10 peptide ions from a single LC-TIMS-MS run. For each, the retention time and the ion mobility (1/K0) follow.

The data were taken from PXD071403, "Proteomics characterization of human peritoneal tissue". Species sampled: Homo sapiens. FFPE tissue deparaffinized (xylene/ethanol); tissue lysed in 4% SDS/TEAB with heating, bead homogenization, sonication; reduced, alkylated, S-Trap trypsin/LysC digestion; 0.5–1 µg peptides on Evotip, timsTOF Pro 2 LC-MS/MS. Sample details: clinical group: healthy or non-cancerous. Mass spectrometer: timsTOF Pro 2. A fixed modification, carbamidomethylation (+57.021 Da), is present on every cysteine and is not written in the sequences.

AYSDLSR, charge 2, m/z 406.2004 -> 1/K0 0.769, RT 9.2 min
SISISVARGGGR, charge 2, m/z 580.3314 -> 1/K0 0.943, RT 16.1 min
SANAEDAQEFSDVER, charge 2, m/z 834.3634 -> 1/K0 1.029, RT 27.0 min
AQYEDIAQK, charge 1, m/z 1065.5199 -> 1/K0 1.222, RT 13.4 min
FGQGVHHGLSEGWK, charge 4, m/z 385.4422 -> 1/K0 0.766, RT 18.5 min
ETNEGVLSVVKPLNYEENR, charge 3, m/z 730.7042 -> 1/K0 0.891, RT 51.2 min
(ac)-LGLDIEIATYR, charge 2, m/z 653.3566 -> 1/K0 0.976, RT 84.4 min
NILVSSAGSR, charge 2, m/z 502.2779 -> 1/K0 0.815, RT 17.5 min
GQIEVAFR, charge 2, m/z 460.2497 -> 1/K0 0.797, RT 31.6 min
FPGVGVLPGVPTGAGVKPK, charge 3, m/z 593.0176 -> 1/K0 0.923, RT 51.9 min